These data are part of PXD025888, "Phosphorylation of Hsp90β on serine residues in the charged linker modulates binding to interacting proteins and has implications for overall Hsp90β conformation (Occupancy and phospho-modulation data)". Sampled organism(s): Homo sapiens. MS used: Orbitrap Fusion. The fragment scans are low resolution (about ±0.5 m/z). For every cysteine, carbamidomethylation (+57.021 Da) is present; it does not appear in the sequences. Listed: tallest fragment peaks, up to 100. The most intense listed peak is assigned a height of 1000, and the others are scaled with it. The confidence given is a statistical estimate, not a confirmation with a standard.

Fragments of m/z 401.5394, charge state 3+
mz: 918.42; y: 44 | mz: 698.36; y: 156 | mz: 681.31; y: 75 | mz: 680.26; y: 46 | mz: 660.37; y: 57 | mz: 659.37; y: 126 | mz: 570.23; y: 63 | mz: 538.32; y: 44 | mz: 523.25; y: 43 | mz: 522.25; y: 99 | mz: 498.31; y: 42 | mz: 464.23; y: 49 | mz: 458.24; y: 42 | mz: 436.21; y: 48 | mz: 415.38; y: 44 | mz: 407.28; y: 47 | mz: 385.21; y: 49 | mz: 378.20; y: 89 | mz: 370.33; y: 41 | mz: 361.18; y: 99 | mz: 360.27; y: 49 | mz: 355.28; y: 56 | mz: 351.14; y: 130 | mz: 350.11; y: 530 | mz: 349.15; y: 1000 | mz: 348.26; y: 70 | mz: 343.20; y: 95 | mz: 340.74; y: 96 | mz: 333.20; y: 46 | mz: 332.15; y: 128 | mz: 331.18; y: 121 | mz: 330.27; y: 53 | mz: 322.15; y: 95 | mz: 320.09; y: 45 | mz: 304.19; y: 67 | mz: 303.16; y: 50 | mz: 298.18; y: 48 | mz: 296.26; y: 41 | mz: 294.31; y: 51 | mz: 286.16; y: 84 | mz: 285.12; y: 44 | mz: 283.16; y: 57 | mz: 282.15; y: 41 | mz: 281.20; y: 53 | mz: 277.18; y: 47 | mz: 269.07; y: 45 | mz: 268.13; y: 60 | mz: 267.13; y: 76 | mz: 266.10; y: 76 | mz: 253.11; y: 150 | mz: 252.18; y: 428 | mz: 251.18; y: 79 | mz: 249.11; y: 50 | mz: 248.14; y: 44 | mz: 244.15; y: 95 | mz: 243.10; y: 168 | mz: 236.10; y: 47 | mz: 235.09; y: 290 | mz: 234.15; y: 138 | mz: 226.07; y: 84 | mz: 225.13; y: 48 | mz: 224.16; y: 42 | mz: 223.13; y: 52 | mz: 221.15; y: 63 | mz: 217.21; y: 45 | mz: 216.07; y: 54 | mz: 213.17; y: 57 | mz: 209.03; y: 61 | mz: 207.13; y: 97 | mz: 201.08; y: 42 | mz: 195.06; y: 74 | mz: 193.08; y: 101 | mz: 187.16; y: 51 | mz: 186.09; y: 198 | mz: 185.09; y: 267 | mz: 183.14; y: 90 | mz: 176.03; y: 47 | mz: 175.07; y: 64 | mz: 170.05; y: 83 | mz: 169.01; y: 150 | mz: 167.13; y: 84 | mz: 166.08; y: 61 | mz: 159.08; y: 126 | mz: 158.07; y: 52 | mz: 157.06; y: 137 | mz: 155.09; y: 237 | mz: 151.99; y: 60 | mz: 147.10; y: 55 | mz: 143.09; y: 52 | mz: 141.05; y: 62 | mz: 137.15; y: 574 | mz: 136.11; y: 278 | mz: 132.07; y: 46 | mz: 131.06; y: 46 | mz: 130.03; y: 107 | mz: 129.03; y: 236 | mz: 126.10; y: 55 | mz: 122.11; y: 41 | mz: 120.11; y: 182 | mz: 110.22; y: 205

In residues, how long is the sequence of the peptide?
11 residues in total.

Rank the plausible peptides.
- VGQGYPHDPPK[Label:13C(6)15N(2)] (0.99)

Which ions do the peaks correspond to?
  129.03 a2
  136.11 immonium Y
  137.15 y1-H2O
  155.09 y1
  157.06 b2
  234.15 y2-H2O
  235.09 y2-NH3
  252.18 y2
  267.13 b3-H2O
  285.12 b3
  331.18 y3-H2O
  332.15 y3-NH3
  340.74 y6-H2O(2+)
  349.15 y3
  361.18 b7-H2O(2+)
  464.23 y4
  698.36 y6
  918.42 y8

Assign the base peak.
The signal at m/z 349.15 is annotated y3: the last 3 residues (PPK), charge 1+.

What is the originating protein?
NEDD8-conjugating enzyme Ubc12 (UBE2M, P61081), residues 82 to 92.

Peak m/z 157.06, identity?
m/z 157.06 is labelled b2, which refers to the first 2 residues (VG), charge 1+.

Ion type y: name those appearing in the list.
y1, y2, y3, y4, y6 and y8.